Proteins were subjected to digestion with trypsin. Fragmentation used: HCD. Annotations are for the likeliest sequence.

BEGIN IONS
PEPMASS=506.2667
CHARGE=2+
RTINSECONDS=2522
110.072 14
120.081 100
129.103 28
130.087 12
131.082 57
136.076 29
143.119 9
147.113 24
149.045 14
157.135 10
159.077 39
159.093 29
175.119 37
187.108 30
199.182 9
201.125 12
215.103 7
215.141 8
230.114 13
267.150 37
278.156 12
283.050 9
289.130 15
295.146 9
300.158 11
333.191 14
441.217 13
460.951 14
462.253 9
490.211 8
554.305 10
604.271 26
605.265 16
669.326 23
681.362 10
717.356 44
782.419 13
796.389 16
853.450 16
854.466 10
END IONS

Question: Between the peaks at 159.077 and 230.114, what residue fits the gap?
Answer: Difference 71.037, in line with alanine (A) (residue mass 71.037).

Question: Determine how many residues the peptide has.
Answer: Number of residues: 9.

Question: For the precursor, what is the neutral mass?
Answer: It is 1010.519 Da, since (m/z − 1.00728) × 2 gives that value.

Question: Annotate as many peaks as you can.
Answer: 147.113 y1, 278.156 y2, 441.217 y3, 554.305 y4, 669.326 y5, 782.419 y6, 853.450 y7, 159.077 b2, 230.114 b3, 129.103 y1-H2O, 130.087 y1-NH3, 131.082 a2, 300.158 int(AID), 136.076 Y immonium

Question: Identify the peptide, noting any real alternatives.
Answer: SAAIDLYMK (secure, 99%)

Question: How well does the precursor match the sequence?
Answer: The mass error is +8.1 ppm, as the calculated m/z is 506.2626.